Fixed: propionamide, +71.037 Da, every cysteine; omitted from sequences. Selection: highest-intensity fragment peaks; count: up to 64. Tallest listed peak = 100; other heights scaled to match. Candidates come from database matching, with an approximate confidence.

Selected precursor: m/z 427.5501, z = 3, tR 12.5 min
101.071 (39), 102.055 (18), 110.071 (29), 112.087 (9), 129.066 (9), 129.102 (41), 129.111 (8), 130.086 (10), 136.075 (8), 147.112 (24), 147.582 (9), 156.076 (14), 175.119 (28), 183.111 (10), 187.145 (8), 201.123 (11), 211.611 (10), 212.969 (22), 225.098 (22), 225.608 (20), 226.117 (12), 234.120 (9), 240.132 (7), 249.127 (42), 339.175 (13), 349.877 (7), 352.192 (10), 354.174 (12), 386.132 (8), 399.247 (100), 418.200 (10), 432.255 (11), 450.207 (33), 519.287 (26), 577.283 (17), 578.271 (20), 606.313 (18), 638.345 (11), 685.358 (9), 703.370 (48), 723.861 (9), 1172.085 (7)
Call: HSPQQPSSGSLR (prob. 0.99)
Chemical formula: C52H85N19O19
Calculated monoisotopic mass: 1279.6269 Da
Precursor mass error: +1.2 ppm
Matched intensity: 44%
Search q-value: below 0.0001
Protein: Zona occludens protein 1 (TJP1, A0AAA9S4Y0)
Measured neutral mass: 1279.628 Da
Residues whose order the peaks leave open: H1-S2, P3-Q4, G9-L11
Peak labels:
703.370,y7
101.071,immonium Q
450.207,b4
110.071,immonium H
175.119,y1
519.287,y5
225.098,b2
578.271,b5
225.608,b4(2+)
606.313,y6
354.174,int. PQQ
432.255,y4
352.192,y7(2+)
112.087,immonium R-NH3
685.358,y7-H2O
129.111,immonium R

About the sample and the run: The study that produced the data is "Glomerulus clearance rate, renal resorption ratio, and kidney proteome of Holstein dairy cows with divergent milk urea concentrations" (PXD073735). The sample under study is from Bos taurus. Sample conditions: strain: German Holstein; material: kidney cortex and medulla; medium: total mixed ration, 15% crude protein. Proteolysis: trypsin. The instrument used was Q Exactive HF.